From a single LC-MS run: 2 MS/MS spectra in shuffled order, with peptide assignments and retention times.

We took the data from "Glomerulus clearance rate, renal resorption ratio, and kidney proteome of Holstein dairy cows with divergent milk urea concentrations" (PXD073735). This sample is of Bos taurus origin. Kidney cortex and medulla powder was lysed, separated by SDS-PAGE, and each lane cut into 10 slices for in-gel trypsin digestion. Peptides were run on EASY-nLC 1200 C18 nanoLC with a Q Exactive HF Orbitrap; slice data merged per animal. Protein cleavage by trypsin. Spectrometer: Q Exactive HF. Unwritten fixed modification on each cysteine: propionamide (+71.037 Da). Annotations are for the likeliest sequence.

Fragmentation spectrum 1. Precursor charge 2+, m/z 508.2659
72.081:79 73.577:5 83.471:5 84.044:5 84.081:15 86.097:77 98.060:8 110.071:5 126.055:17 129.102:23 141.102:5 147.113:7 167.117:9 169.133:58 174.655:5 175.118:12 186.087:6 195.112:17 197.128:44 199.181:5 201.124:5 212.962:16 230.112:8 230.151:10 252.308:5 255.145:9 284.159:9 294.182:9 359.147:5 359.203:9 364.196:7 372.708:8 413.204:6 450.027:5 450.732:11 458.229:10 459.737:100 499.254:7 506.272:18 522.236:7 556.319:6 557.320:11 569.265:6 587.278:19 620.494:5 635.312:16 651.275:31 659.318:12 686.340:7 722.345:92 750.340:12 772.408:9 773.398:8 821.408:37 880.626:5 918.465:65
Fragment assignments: 175.12 y1; 359.20 y3; 506.27 y4; 635.31 y5; 722.35 y6; 821.41 y7; 918.47 y8; 459.74 y8(2+); 195.11 b2; 294.18 b3; 255.15 y2-NH3; 450.73 y8-H2O(2+); 167.12 a2; 499.25 precursor-H2O(2+); 169.13 internal-PV-CO; 197.13 internal-PV; 284.16 internal-PVS; 413.20 internal-PVSE; 72.08 Imm-V; 84.04 Imm-E-H2O
Potential peptides: {"PPVSEFSPR": "99%"}
RT (min): 31.9

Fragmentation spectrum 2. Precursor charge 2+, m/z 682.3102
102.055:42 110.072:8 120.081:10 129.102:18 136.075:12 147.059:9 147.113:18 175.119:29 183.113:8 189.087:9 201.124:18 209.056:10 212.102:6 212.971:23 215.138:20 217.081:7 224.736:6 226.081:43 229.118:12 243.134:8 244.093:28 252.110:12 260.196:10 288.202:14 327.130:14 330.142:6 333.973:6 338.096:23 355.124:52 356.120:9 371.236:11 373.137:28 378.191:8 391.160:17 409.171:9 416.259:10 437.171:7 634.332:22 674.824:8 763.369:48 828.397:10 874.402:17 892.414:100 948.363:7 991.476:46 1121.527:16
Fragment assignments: 175.12 y1; 288.20 y2; 416.26 y3; 634.33 y4; 763.37 y5; 892.41 y6; 991.48 y7; 244.09 b2; 373.14 b3; 948.36 b7; 874.40 y6-H2O; 226.08 b2-H2O; 355.12 b3-H2O; 102.06 a1; 201.12 internal-EV-CO; 229.12 internal-EV
Potential peptides: {"ENEVEEW[Dioxidation]QLR": "90%"}
RT (min): 46.8